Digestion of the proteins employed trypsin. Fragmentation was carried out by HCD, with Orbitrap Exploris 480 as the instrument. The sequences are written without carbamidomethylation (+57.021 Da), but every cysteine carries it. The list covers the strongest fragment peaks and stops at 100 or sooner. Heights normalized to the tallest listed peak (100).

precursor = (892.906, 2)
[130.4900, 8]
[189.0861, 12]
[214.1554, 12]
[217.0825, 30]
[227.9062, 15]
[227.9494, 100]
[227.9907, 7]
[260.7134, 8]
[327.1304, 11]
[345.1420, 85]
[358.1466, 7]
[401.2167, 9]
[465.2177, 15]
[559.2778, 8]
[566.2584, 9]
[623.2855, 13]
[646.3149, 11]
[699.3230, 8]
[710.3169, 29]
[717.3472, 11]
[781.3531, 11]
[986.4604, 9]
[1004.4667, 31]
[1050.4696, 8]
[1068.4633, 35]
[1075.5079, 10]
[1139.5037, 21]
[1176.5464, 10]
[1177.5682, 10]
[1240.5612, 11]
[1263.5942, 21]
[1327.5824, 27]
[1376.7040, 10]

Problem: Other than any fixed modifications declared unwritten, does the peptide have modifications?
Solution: Yes, the peptide has oxidation on M17.

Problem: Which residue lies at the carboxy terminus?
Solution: Lysine, i.e. K.

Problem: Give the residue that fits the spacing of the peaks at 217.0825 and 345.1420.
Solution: The distance between the peaks is 128.0595, which fits the residue mass of glutamine (Q), 128.0586.

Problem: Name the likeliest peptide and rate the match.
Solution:
1. SEQISTAGTEASGTGNM(ox)K 99%

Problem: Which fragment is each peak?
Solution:
465.2177	y4
566.2584	y5
623.2855	y6
710.3169	y7
781.3531	y8
1068.4633	y11
1139.5037	y12
1240.5612	y13
1327.5824	y14
217.0825	b2
345.1420	b3
646.3149	b6
717.3472	b7
1004.4667	b10
1075.5079	b11
401.2167	y4-CH4SO
1050.4696	y11-H2O
1176.5464	y13-CH4SO
1263.5942	y14-CH4SO
327.1304	b3-H2O
699.3230	b7-H2O
986.4604	b10-H2O
189.0861	a2